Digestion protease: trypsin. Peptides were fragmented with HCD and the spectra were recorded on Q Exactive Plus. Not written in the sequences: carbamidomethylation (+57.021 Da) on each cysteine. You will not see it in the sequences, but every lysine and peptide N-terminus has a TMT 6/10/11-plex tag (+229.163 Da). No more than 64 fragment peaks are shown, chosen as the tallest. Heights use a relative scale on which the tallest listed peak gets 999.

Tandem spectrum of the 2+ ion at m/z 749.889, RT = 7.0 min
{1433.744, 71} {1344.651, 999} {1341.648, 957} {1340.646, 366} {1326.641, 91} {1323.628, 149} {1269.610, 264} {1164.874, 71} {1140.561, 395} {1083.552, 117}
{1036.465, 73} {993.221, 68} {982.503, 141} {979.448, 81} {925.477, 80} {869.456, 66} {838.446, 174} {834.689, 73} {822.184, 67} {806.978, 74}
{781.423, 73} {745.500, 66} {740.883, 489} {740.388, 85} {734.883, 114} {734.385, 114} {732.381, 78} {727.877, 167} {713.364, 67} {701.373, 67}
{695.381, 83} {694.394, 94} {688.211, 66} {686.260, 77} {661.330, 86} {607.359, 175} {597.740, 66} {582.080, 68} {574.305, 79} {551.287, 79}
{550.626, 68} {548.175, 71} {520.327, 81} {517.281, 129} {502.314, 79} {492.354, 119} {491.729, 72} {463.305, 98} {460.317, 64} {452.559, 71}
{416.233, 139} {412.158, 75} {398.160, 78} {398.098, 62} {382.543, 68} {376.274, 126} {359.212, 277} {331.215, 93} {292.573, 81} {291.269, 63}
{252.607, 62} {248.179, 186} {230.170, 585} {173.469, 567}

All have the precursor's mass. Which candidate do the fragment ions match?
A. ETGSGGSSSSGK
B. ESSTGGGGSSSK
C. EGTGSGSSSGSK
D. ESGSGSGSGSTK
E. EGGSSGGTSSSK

Chosen: C (EGTGSGSSSGSK). b and y ions matched in the spectrum: 12 for A, 6 for B, 18 for C, 3 for D and 7 for E.

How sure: high, 99%
Ion assignments: 230.170 is tag ion | 740.883 is precursor-H2O²⁺ | 1140.561 is y11 | 359.212 is b1 | 607.359 is y4 | 838.446 is y7 | 982.503 is y9 | 416.233 is b2 | 517.281 is b3 | 376.274 is y1 | 1083.552 is y10 | 463.305 is y2 | 694.394 is y5 | 331.215 is a1 | 661.330 is b5 | 520.327 is y3 | 979.448 is b9 | 925.477 is y8 | 502.314 is y3-H2O | 574.305 is b4 | 1036.465 is b10 | 781.423 is y6